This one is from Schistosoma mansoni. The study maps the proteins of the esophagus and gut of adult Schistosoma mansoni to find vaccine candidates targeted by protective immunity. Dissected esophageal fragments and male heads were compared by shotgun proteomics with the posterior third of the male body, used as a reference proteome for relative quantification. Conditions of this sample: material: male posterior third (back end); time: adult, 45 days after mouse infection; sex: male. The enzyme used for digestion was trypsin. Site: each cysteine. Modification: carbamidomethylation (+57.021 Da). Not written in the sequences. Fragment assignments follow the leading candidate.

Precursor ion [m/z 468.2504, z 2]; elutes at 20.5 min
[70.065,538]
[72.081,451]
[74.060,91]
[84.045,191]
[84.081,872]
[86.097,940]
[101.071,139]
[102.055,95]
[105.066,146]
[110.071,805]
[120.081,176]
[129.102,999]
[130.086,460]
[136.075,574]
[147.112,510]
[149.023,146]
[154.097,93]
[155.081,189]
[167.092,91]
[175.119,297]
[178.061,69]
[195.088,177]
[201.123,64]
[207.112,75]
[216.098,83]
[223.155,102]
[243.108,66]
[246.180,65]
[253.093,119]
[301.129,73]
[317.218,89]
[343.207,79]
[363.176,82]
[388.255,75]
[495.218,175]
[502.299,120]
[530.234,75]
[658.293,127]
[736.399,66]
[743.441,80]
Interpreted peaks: y1-H2O = 129.102, L/I immonium = 86.097, K-NH3 immonium = 84.081, Y immonium = 136.075, y1 = 147.112, y1-NH3 = 130.086, Q-NH3 immonium = 84.045, a1 = 101.071, b7-H2O = 658.293, y5 = 502.299, y3 = 317.218, b5-H2O = 530.234, y4 = 388.255, y7 = 736.399, int NAG = 243.108
Best candidate: QAAYNAGIK
How sure: firm, 99%
Chemical formula: C41H66N12O13; Theoretical neutral mass: 934.4872 Da; Share of listed intensity explained: 55%; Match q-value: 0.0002; Protein match: Spectrin alpha chain (A0A5K4F8H0); Position in protein: 1606-1614; Protein's organism: Schistosoma mansoni; Order not shown by the fragments: Q1-A2, A3-Y4, G7-I8